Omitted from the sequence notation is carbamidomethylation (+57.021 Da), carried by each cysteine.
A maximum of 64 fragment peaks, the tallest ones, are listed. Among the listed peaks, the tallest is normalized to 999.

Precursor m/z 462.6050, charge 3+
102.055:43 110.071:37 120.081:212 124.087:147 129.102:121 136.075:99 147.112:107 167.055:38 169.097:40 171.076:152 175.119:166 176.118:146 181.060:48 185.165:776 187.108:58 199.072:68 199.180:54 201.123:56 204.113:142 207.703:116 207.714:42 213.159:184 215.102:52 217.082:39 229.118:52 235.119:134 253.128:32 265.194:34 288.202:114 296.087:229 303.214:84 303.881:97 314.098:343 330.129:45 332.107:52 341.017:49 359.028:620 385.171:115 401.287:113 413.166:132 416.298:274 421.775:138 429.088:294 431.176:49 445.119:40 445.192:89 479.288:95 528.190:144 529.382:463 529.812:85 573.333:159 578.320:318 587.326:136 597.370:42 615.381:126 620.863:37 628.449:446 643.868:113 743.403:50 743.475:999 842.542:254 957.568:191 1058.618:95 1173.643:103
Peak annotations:
m/z 129.10: y1-H2O
m/z 147.11: y1
m/z 185.17: a2
m/z 187.11: internal DV-CO
m/z 199.07: internal S[Formyl]T-H2O
m/z 201.12: internal LS[Formyl]-CO
m/z 213.16: b2
m/z 215.10: internal DV
m/z 217.08: internal S[Formyl]T
m/z 229.12: internal LS[Formyl]
m/z 265.19: y4++
m/z 303.21: y2
m/z 314.10: internal S[Formyl]TD-H2O
m/z 330.13: internal DVD
m/z 332.11: internal S[Formyl]TD
m/z 416.30: y3
m/z 421.78: y7++
m/z 431.18: internal S[Formyl]TDV
m/z 445.19: internal LS[Formyl]TD
m/z 479.29: y8++
m/z 529.38: y4
m/z 529.81: y9++
m/z 578.32: y10-H2O++
m/z 587.33: y10++
m/z 628.45: y5
m/z 643.87: y11++
m/z 743.48: y6
m/z 842.54: y7
m/z 957.57: y8
m/z 1058.62: y9
m/z 1173.64: y10
Proposed sequence: VLS[Formyl]TDVDVILRK [0.90]
Calculated monoisotopic mass: 1384.7926 Da
Precursor error: +0.4 ppm
Matched intensity: 60%
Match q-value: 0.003
Protein match: Palmitoyl-protein thioesterase ABHD10, mitochondrial (ABHD10, Q9NUJ1)
Organism: Homo sapiens
Residues the ladder does not order: none

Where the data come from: The material is from Homo sapiens. Experimental condition: material: right atrium biopsy; clinical group: mitral valve regurgitation; fraction: 1. Cleavage enzyme: trypsin. Acquisition: HCD on Q Exactive.